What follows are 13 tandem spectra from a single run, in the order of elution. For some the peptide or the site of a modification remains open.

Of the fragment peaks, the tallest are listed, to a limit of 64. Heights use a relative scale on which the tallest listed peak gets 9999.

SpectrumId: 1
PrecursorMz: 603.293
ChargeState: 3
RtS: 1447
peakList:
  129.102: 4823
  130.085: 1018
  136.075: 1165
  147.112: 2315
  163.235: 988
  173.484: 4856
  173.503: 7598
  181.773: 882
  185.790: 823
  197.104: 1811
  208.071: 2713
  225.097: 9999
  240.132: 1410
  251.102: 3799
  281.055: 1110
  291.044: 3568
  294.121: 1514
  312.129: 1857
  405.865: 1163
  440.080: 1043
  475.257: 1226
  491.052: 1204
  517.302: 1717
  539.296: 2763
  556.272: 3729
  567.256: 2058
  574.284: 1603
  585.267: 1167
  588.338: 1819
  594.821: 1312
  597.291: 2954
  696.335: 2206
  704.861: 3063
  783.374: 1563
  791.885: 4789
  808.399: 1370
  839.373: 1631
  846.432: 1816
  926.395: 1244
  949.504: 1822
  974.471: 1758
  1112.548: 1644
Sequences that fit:
#1 SHSSPSLHQEEAPTTAK selected as M+1 | high
Chemical formula: C75H119N23O29; Residues whose order the peaks leave open: S1-H2, P5-L7, P13-A16
Matched peaks: 147.112: y1, 517.302: y5, 588.338: y6, 846.432: y8, 974.471: y9, 556.272: y10++, 704.861: y13++, 791.885: y15++, 225.097: b2, 312.129: b3, 696.335: b7, 129.102: y1-H2O, 130.085: y1-NH3, 783.374: y15-NH3++, 294.121: b3-H2O, 197.104: a2, 597.291: precursor-NH3+++

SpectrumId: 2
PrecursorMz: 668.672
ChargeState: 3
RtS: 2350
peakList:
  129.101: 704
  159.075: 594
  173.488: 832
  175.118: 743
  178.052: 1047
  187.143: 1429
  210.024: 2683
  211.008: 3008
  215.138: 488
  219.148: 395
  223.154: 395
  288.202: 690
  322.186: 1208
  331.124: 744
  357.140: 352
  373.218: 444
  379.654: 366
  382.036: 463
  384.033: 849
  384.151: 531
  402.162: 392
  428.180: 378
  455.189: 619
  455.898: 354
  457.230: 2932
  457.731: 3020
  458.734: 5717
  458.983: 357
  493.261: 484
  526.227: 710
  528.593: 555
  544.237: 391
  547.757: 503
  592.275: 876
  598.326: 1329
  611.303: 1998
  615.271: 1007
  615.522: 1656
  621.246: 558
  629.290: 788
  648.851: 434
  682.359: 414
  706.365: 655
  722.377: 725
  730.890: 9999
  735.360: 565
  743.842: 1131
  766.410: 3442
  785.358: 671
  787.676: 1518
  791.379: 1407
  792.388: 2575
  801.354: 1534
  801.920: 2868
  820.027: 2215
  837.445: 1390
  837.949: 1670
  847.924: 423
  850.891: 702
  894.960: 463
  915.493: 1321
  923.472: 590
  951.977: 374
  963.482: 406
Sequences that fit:
#1 TGGDAAAPGAAGTQAELPHRR | fairly high
Chemical formula: C82H134N30O29; Termini: one end was not made by the enzyme; Residues whose order the peaks leave open: G9-R20
Matched peaks: 175.118: y1, 682.359: y13++, 730.890: y14++, 766.410: y15++, 801.920: y16++, 837.445: y17++, 894.960: y18++, 923.472: y19++, 951.977: y20++, 159.075: b2, 331.124: b4, 402.162: b5, 544.237: b7, 722.377: y14-NH3++, 384.151: b5-H2O, 455.189: b6-H2O, 526.227: b7-H2O, 837.949: y17++ isotope

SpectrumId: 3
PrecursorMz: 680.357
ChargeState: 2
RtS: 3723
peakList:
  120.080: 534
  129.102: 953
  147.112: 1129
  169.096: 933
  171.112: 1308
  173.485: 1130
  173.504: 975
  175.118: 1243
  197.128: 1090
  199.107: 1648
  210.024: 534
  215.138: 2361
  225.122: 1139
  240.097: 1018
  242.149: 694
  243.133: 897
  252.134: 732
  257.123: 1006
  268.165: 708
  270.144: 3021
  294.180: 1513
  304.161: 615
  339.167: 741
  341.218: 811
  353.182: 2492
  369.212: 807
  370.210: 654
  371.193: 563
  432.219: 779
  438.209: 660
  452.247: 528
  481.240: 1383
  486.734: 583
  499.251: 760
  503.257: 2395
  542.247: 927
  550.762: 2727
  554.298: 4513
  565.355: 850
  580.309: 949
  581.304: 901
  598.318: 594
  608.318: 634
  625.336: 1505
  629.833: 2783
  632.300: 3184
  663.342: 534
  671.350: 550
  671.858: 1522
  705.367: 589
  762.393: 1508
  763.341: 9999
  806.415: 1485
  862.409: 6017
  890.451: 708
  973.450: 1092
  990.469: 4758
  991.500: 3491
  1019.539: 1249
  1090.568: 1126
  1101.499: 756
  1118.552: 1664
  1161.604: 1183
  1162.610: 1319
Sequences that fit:
#1 TPAVTQHAPYFK | high
Chemical formula: C64H94N16O17; Termini: one end was not made by the enzyme; Residues whose order the peaks leave open: P9-Y10
Matched peaks: 147.112: y1, 294.180: y2, 554.298: y4, 625.336: y5, 762.393: y6, 890.451: y7, 991.500: y8, 1090.568: y9, 1161.604: y10, 581.304: y10++, 629.833: y11++, 199.107: b2, 270.144: b3, 369.212: b4, 598.318: b6, 806.415: b8, 129.102: y1-H2O, 252.134: b3-H2O, 452.247: b5-H2O, 580.309: b6-H2O, 171.112: a2, 242.149: a3, 341.218: a4, 671.350: precursor-H2O++, 268.165: int PAV, 438.209: int TQHA, 120.080: immonium F, 1162.610: y10 isotope

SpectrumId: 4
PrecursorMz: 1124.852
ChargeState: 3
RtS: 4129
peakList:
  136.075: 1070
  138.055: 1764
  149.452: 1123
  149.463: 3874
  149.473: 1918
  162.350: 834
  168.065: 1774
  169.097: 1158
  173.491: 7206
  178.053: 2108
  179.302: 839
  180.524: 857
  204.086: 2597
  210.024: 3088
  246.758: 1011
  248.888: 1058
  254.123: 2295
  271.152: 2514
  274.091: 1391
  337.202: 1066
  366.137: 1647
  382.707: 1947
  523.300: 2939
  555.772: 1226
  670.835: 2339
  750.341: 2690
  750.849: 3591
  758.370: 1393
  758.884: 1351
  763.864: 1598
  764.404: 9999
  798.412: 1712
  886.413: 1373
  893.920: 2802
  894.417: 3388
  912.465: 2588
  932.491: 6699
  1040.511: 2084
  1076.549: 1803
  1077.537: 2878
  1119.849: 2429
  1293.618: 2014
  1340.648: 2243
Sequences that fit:
#1 NRPETSLNQSNVTTEDMYTN[Deamidated]GSPAPGSPAHAK | fairly high
Chemical formula: C139H218N42O54S; Residues whose order the peaks leave open: N1-R2, P3-L7, S10-V12, T13-D16, M17-N20, G21-S22, P23-A24, P25-S27, P28-K32
Matched peaks: 523.300: y5, 764.404: y8, 382.707: y8++, 932.491: y10, 1076.549: y12, 271.152: b2, 798.412: b7, 912.465: b8, 1040.511: b9, 1340.648: b12, 670.835: b12++, 893.920: b16++, 254.123: b2-NH3, 555.772: b10-NH3++, 169.097: int PA, 136.075: immonium Y, 894.417: b16++ isotope

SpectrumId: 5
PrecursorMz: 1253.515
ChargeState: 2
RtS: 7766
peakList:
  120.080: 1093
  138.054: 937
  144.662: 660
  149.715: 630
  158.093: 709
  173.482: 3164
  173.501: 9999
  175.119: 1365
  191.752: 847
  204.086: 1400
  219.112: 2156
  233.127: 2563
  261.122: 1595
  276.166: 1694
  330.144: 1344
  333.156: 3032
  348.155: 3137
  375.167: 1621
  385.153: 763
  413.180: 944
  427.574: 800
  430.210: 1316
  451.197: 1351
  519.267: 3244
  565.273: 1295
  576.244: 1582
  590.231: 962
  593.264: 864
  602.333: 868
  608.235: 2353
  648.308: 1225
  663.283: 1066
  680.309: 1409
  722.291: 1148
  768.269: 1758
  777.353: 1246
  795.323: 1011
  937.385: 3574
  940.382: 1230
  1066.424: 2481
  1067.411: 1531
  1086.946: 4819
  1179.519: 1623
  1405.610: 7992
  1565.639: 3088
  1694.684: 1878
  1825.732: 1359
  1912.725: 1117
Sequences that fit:
#1 FANPYSMEC[Carbamidomethyl]PELEC[Carbamidomethyl]EEGWTR selected as M+1 | high
Chemical formula: C107H153N27O37S3; Residues whose order the peaks leave open: F1-A2, P10-E11, G17-W18
Matched peaks: 175.119: y1, 276.166: y2, 519.267: y4, 648.308: y5, 777.353: y6, 937.385: y7, 1066.424: y8, 1179.519: y9, 1405.610: y11, 1565.639: y12, 1694.684: y13, 1825.732: y14, 1912.725: y15, 1086.946: y17++, 219.112: b2, 333.156: b3, 430.210: b4, 593.264: b5, 680.309: b6, 940.382: b8, 158.093: y1-NH3, 413.180: b4-NH3, 576.244: b5-NH3, 663.283: b6-NH3, 565.273: a5, 233.127: int PY-CO, 261.122: int PY, 330.144: int PYS-H2O, 348.155: int PYS, 375.167: int NPY, 608.235: int PYSME, 768.269: int PYSMEC[Carbamidomethyl], 120.080: immonium F

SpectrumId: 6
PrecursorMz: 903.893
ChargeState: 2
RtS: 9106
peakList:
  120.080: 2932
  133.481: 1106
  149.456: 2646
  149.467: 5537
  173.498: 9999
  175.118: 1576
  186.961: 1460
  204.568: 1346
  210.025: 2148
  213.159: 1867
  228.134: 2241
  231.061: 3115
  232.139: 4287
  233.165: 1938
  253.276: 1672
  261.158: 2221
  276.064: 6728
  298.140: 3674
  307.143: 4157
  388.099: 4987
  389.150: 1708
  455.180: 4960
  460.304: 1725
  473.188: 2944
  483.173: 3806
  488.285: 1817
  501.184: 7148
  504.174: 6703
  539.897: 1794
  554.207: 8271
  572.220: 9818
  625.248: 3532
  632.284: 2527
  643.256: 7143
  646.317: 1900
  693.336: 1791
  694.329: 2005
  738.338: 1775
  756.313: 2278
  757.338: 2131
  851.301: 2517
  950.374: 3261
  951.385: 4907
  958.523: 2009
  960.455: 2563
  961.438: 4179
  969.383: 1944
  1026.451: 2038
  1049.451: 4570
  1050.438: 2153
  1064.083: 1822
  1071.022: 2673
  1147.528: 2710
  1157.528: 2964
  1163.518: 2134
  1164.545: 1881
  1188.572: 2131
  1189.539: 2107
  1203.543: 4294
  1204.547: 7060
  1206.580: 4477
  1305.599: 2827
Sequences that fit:
#1 DC[Carbamidomethyl]IDVGWWEGELN[Deamidated]GR | high
Chemical formula: C78H111N21O27S; Residues whose order the peaks leave open: D1-C2, W8-E9, G10-N13
Matched peaks: 175.118: y1, 232.139: y2, 646.317: y6, 961.438: y8, 1147.528: y9, 1204.547: y10, 276.064: b2, 389.150: b3, 504.174: b4, 757.338: y7-H2O

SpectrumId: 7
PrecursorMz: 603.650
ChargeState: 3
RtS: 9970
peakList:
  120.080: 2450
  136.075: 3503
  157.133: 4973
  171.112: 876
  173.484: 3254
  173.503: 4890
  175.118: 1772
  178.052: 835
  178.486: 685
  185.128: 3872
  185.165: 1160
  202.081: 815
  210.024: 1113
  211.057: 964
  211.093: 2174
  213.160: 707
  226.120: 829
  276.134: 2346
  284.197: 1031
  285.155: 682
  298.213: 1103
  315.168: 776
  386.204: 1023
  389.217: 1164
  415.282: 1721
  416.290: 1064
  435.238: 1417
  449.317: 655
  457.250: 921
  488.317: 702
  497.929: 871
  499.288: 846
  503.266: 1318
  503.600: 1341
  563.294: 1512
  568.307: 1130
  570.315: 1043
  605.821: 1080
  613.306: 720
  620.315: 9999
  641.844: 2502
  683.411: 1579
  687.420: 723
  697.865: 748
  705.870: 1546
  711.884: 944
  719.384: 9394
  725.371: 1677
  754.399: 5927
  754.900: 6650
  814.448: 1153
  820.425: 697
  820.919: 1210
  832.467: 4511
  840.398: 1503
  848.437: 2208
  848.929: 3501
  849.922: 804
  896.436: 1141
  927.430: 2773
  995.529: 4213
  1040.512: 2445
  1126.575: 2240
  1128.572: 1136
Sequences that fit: no confident match

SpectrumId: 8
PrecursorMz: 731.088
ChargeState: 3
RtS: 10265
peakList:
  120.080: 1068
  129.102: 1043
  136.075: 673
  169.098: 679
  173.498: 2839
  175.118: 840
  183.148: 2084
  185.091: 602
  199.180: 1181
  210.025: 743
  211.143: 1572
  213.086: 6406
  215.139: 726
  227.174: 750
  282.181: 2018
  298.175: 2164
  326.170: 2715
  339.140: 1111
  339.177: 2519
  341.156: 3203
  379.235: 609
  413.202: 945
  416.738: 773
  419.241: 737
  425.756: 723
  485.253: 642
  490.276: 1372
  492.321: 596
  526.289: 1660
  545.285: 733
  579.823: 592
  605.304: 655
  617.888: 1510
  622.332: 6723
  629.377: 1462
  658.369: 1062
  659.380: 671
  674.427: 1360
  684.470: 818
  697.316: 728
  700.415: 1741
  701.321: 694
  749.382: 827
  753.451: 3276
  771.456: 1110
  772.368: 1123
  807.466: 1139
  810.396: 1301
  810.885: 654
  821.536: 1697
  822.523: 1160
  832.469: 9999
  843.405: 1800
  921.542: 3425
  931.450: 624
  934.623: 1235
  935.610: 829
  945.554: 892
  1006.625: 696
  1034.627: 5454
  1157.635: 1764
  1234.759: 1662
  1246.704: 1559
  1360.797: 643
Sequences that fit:
#1 KVPTDVLPALPDIPLPAIHAN | fairly high
Chemical formula: C102H167N25O28; Termini: one end was not made by the enzyme; Residues whose order the peaks leave open: K1-L7, P11-D12, P14-L15, P16-I18, H19-N21
Matched peaks: 341.156: y3, 622.332: y6, 832.469: y8, 416.738: y8++, 945.554: y9, 1157.635: y11, 753.451: b7, 425.756: b8++, 921.542: b9, 1034.627: b10, 1246.704: b12, 605.304: y6-NH3, 211.143: b2-NH3, 1006.625: a10, 282.181: int LPA, 298.175: int VPT, 326.170: int LPD, 379.235: int PALP, 413.202: int VPTD, 419.241: int PAIH, 490.276: int PAIHA, 492.321: int PLPAI, 526.289: int PTDVL, 629.377: int PLPAIH

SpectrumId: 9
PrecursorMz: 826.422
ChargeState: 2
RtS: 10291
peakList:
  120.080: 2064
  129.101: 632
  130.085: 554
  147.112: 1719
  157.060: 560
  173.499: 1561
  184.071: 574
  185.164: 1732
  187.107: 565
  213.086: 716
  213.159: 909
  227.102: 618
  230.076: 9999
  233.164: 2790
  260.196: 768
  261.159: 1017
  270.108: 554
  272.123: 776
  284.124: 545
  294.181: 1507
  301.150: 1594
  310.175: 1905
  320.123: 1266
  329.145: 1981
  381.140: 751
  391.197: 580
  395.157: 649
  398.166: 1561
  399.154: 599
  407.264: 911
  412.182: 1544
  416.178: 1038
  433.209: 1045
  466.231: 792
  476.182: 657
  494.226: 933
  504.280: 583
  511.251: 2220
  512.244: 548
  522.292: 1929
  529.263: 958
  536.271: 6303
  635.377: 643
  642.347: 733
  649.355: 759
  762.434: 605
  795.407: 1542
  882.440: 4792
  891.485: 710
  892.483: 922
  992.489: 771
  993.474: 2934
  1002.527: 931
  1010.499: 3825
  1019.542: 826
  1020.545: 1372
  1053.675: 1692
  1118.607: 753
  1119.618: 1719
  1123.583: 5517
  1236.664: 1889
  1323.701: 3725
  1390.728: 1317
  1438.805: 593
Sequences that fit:
#1 NN[Deamidated]VSLLQSC[Carbamidomethyl]IDLFK | low
#2 N[Deamidated]NVSLLQSC[Carbamidomethyl]IDLFK | low
These differ only in where the modification sits.
Matched peaks for the first candidate: 147.112: y1, 294.181: y2, 407.264: y3, 522.292: y4, 635.377: y5, 795.407: y6, 882.440: y7, 1010.499: y8, 1123.583: y9, 1236.664: y10, 1323.701: y11, 230.076: b2, 329.145: b3, 416.178: b4, 529.263: b5, 642.347: b6, 129.101: y1-H2O, 130.085: y1-NH3, 504.280: y4-H2O, 433.209: y7-NH3++, 992.489: y8-H2O, 993.474: y8-NH3, 398.166: b4-H2O, 399.154: b4-NH3, 511.251: b5-H2O, 301.150: a3, 187.107: int VS, 233.164: int LF-CO, 261.159: int LF, 476.182: int SC[Carbamidomethyl]ID, 120.080: immonium F

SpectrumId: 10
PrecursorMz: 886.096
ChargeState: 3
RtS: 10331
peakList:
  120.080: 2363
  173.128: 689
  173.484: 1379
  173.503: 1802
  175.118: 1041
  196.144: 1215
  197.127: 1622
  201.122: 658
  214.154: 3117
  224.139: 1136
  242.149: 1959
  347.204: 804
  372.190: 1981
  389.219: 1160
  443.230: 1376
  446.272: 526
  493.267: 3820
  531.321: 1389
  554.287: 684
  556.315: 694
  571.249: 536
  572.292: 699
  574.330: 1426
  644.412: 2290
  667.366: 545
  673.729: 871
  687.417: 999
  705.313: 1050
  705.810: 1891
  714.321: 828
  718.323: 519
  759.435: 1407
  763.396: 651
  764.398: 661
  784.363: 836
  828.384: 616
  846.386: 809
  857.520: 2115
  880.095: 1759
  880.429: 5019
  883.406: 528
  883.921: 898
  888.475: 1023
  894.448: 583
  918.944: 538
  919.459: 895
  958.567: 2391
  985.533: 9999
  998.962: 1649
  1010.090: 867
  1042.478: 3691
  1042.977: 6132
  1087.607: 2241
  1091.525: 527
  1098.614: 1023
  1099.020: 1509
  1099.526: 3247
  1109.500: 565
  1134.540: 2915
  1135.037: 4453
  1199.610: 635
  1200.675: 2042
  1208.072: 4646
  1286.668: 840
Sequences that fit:
#1 QLFALSC[Carbamidomethyl]AAEEQGMLPEDLSGVIR, carrying a sodium ion in place of a proton (+21.982 Da) at an undetermined site | fairly high
Matched peaks: 175.118: y1, 531.321: y5, 644.412: y6, 759.435: y7, 888.475: y8, 985.533: y9, 493.267: y9++, 1098.614: y10, 1286.668: y12, 918.944: y17++, 998.962: y18++, 1042.478: y19++, 1099.020: y20++, 1134.540: y21++, 1208.072: y22++, 242.149: b2, 389.219: b3, 1091.525: b10, 224.139: b2-H2O, 372.190: b3-NH3, 443.230: b4-NH3, 556.315: b5-NH3, 214.154: a2, 880.095: precursor-H2O+++, 880.429: precursor-NH3+++, 173.128: int LS-CO, 201.122: int LS, 120.080: immonium F, 1042.977: y19++ isotope, 1099.526: y20++ isotope, 1135.037: y21++ isotope

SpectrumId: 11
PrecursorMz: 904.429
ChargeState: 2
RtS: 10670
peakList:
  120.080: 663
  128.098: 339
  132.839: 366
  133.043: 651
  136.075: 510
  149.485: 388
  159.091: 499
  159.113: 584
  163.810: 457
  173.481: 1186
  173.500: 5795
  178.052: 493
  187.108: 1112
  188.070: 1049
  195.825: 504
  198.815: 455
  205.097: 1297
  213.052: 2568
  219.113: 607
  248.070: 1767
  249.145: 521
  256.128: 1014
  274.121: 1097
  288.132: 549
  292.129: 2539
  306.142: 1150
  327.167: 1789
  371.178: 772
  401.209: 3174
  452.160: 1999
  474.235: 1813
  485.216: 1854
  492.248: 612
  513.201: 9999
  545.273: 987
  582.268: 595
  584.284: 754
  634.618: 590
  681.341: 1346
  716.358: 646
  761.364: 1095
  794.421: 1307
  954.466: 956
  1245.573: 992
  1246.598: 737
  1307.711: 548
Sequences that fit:
#1 SVSAFAPIC[Carbamidomethyl]NPVLC[Carbamidomethyl]SW | fairly high
Chemical formula: C81H122N20O23S2; Termini: one end was not made by the enzyme; Residues whose order the peaks leave open: S1-V2, S3-F5, P7-N10, P11-L13
Matched peaks: 205.097: y1, 292.129: y2, 452.160: y3, 761.364: y6, 1245.573: y10, 187.108: b2, 492.248: b5, 274.121: y2-H2O, 256.128: b3-H2O, 327.167: b4-H2O, 474.235: b5-H2O, 545.273: b6-H2O, 159.113: a2, 288.132: int SAF-H2O, 306.142: int SAF, 485.216: int PIC[Carbamidomethyl]N, 582.268: int PIC[Carbamidomethyl]NP, 681.341: int PIC[Carbamidomethyl]NPV, 120.080: immonium F, 133.043: immonium C(cam), 159.091: immonium W

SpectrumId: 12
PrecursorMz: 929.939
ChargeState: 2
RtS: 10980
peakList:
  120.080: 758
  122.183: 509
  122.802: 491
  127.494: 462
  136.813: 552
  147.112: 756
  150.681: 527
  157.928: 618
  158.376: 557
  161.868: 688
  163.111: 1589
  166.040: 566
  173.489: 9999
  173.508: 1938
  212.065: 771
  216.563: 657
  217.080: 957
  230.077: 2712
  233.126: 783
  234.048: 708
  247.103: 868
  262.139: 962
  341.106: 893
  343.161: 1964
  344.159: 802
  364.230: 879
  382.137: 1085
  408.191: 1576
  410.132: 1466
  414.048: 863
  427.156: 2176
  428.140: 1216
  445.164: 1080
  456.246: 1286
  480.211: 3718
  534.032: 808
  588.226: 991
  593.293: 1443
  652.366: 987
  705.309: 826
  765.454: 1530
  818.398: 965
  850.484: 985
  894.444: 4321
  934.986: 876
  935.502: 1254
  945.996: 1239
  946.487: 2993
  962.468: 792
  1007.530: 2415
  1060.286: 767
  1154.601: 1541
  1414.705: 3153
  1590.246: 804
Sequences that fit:
#1 N[Deamidated]GGQSPYFIGMLISMDK | fairly high
Chemical formula: C82H127N19O26S2; Residues whose order the peaks leave open: N1-G3, Q4-S5, P6-Y7, G10-L12, S14-M15
Matched peaks: 147.112: y1, 262.139: y2, 480.211: y4, 593.293: y5, 894.444: y8, 1007.530: y9, 1154.601: y10, 1414.705: y12, 230.077: b3, 445.164: b5, 212.065: b3-H2O, 341.106: b4-NH3, 427.156: b5-H2O, 428.140: b5-NH3, 408.191: int PYF, 120.080: immonium F

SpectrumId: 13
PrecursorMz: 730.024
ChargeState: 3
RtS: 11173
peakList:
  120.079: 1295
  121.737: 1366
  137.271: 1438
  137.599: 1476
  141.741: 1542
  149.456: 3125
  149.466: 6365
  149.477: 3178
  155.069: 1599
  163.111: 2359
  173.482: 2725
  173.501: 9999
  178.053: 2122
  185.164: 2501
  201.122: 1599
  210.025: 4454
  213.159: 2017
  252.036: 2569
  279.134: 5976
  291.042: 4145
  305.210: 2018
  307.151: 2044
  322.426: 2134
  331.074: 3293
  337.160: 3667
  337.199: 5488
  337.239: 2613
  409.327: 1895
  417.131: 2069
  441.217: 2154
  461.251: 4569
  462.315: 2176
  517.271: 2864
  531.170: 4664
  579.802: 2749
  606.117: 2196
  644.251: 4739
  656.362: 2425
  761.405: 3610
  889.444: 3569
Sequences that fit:
#1 C[Pyro-carbamidomethyl]LC[Carbamidomethyl]NLVLSSPTAQMLAAEAR | low
Matched peaks: 517.271: y5, 761.405: y7, 889.444: y8, 579.802: y11++, 417.131: b3, 531.170: b4, 644.251: b5

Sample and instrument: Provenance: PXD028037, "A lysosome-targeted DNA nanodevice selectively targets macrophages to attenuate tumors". The sample was taken from Mus musculus. The proteins had been digested by trypsin. Fragment spectra were generated by HCD and measured on Orbitrap Fusion Lumos.